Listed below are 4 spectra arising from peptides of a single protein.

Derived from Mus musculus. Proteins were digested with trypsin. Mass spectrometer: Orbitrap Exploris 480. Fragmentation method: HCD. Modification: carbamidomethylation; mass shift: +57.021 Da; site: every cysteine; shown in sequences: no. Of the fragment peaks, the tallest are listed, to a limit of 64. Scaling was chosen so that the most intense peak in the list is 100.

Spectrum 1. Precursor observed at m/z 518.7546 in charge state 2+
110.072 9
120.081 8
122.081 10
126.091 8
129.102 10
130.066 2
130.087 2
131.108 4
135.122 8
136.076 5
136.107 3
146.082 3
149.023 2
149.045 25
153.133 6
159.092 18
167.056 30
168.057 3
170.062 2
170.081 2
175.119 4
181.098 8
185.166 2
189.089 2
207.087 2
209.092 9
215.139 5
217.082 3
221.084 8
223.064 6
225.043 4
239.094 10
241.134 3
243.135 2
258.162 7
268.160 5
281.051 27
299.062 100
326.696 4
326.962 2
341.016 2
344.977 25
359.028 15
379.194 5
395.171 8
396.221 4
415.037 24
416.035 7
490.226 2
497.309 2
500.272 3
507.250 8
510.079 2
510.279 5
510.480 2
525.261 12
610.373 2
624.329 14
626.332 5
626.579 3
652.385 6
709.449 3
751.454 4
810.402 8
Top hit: EPWVEQDK(+6) - high, 99%
Marked peaks:
110.072 9 ?
120.081 8 ?
122.081 10 ?
126.091 8 ?
129.102 10 ?
130.066 2 ?
130.087 2 ?
131.108 4 ?
135.122 8 y(1)-H2O
136.076 5 ?
136.107 3 y(1)-NH3
146.082 3 ?
149.023 2 ?
149.045 25 ?
153.133 6 y(1)
159.092 18 immonium W
167.056 30 ?
168.057 3 ?
170.062 2 ?
170.081 2 ?
175.119 4 ?
181.098 8 ?
185.166 2 ?
189.089 2 ?
207.087 2 ?
209.092 9 b(2)-H2O
215.139 5 ?
217.082 3 ?
221.084 8 ?
223.064 6 ?
225.043 4 ?
239.094 10 ?
241.134 3 ?
243.135 2 ?
258.162 7 ?
268.160 5 y(2)
281.051 27 ?
299.062 100 ?
326.696 4 ?
326.962 2 ?
341.016 2 ?
344.977 25 ?
359.028 15 ?
379.194 5 y(3)-NH3
395.171 8 b(3)-H2O
396.221 4 y(3)
415.037 24 ?
416.035 7 ?
490.226 2 ?
497.309 2 ?
500.272 3 ?
507.250 8 y(4)-H2O
510.079 2 ?
510.279 5 ?
510.480 2 ?
525.261 12 y(4)
610.373 2 ?
624.329 14 y(5)
626.332 5 ?
626.579 3 ?
652.385 6 ?
709.449 3 ?
751.454 4 ?
810.402 8 y(6)

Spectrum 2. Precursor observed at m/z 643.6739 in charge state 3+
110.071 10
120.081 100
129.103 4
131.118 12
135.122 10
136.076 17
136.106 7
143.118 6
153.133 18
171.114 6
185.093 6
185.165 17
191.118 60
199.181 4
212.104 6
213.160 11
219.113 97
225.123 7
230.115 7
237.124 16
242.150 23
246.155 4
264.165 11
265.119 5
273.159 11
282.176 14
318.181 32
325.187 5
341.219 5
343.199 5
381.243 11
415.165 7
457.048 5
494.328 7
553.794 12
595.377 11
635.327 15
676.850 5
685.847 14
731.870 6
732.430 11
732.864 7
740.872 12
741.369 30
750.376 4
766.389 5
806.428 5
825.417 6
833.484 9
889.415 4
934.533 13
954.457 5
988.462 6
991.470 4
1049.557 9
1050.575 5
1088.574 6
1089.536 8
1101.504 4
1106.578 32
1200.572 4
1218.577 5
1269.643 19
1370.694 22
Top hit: FAVLQTYGDTTHTLVEK(+6) - high, 99%
Marked peaks:
110.071 10 immonium H
120.081 100 immonium F
129.103 4 ?
131.118 12 ?
135.122 10 y(1)-H2O
136.076 17 immonium Y
136.106 7 y(1)-NH3
143.118 6 internal AV-CO
153.133 18 y(1)
171.114 6 internal AV
185.093 6 ?
185.165 17 internal VL-CO
191.118 60 a(2)
199.181 4 ?
212.104 6 internal QT-H2O
213.160 11 internal VL
219.113 97 b(2)
225.123 7 ?
230.115 7 internal QT
237.124 16 internal TY-CO
242.150 23 internal LQ
246.155 4 ?
264.165 11 y(2)-H2O
265.119 5 internal TY
273.159 11 ?
282.176 14 y(2)
318.181 32 b(3)
325.187 5 internal LQT-H2O
341.219 5 internal VLQ
343.199 5 internal LQT
381.243 11 y(3)
415.165 7 ?
457.048 5 ?
494.328 7 y(4)
553.794 12 y(10)²⁺
595.377 11 y(5)
635.327 15 y(11)²⁺
676.850 5 ?
685.847 14 y(12)²⁺
731.870 6 ?
732.430 11 y(6)
732.864 7 ?
740.872 12 y(13)-H2O²⁺
741.369 30 y(13)-NH3²⁺
750.376 4 ?
766.389 5 ?
806.428 5 ?
825.417 6 ?
833.484 9 y(7)
889.415 4 ?
934.533 13 y(8)
954.457 5 ?
988.462 6 ?
991.470 4 ?
1049.557 9 y(9)
1050.575 5 ?
1088.574 6 y(10)-H2O
1089.536 8 ?
1101.504 4 ?
1106.578 32 y(10)
1200.572 4 ?
1218.577 5 ?
1269.643 19 y(11)
1370.694 22 y(12)

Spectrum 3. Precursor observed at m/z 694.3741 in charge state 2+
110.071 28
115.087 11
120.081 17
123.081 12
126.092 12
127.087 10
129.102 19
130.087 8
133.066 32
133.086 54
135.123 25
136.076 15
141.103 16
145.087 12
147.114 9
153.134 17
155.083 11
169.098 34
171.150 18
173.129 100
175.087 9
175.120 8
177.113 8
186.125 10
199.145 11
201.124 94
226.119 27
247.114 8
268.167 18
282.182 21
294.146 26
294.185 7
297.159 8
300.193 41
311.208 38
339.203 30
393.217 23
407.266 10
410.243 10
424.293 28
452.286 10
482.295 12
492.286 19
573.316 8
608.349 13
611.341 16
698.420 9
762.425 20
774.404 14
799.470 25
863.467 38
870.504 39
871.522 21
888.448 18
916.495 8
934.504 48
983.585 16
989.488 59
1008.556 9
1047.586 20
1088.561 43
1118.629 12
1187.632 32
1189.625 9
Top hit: SIVVTNYEESIK(+6) - high, 99%
Marked peaks:
110.071 28 ?
115.087 11 ?
120.081 17 ?
123.081 12 ?
126.092 12 ?
127.087 10 ?
129.102 19 ?
130.087 8 ?
133.066 32 ?
133.086 54 ?
135.123 25 y(1)-H2O
136.076 15 immonium Y
141.103 16 ?
145.087 12 ?
147.114 9 ?
153.134 17 y(1)
155.083 11 ?
169.098 34 ?
171.150 18 ?
173.129 100 a(2)
175.087 9 ?
175.120 8 ?
177.113 8 ?
186.125 10 ?
199.145 11 ?
201.124 94 b(2)
226.119 27 ?
247.114 8 ?
268.167 18 ?
282.182 21 b(3)-H2O
294.146 26 ?
294.185 7 ?
297.159 8 ?
300.193 41 b(3)
311.208 38 ?
339.203 30 ?
393.217 23 ?
407.266 10 ?
410.243 10 ?
424.293 28 ?
452.286 10 ?
482.295 12 y(4)
492.286 19 ?
573.316 8 ?
608.349 13 ?
611.341 16 y(5)
698.420 9 ?
762.425 20 ?
774.404 14 y(6)
799.470 25 ?
863.467 38 ?
870.504 39 ?
871.522 21 ?
888.448 18 y(7)
916.495 8 ?
934.504 48 ?
983.585 16 ?
989.488 59 y(8)
1008.556 9 ?
1047.586 20 ?
1088.561 43 y(9)
1118.629 12 ?
1187.632 32 y(10)
1189.625 9 ?

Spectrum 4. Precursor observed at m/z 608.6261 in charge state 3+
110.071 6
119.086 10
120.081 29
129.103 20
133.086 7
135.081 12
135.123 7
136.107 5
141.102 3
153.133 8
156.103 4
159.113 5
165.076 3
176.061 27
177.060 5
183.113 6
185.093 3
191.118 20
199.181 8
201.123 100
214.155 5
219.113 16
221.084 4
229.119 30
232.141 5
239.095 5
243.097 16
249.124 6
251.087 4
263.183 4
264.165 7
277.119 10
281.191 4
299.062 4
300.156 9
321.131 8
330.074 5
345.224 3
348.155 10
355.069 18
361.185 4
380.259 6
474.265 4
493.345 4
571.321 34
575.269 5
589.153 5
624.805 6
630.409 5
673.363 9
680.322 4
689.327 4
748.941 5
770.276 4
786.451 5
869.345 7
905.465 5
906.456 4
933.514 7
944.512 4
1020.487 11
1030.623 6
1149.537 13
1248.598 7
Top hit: DIAFEVEDCDHIVQK(+6) - high, 99%
Marked peaks:
110.071 6 immonium H
119.086 10 ?
120.081 29 immonium F
129.103 20 ?
133.086 7 ?
135.081 12 ?
135.123 7 y(1)-H2O
136.107 5 y(1)-NH3
141.102 3 ?
153.133 8 y(1)
156.103 4 ?
159.113 5 ?
165.076 3 ?
176.061 27 ?
177.060 5 ?
183.113 6 ?
185.093 3 ?
191.118 20 internal AF-CO
199.181 8 ?
201.123 100 a(2)
214.155 5 ?
219.113 16 internal AF
221.084 4 ?
229.119 30 b(2)
232.141 5 ?
239.095 5 ?
243.097 16 ?
249.124 6 internal FE-CO
251.087 4 ?
263.183 4 y(2)-H2O
264.165 7 y(2)-NH3
277.119 10 internal FE
281.191 4 y(2)
299.062 4 ?
300.156 9 b(3)
321.131 8 ?
330.074 5 ?
345.224 3 ?
348.155 10 internal AFE
355.069 18 ?
361.185 4 ?
380.259 6 y(3)
474.265 4 ?
493.345 4 y(4)
571.321 34 ?
575.269 5 y(9)²⁺
589.153 5 ?
624.805 6 y(10)²⁺
630.409 5 y(5)
673.363 9 ?
680.322 4 y(11)-H2O²⁺
689.327 4 y(11)²⁺
748.941 5 ?
770.276 4 ?
786.451 5 ?
869.345 7 ?
905.465 5 y(7)
906.456 4 ?
933.514 7 ?
944.512 4 ?
1020.487 11 y(8)
1030.623 6 ?
1149.537 13 y(9)
1248.598 7 y(10)

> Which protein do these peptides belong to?
4-hydroxyphenylpyruvate dioxygenase (Hpd, P49429).

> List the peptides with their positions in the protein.
DIAFEVEDCDHIVQK (95-109), EPWVEQDK (120-127), FAVLQTYGDTTHTLVEK (133-149), SIVVTNYEESIK (226-237).

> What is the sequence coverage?
Out of 393 residues, 52; that is 13%.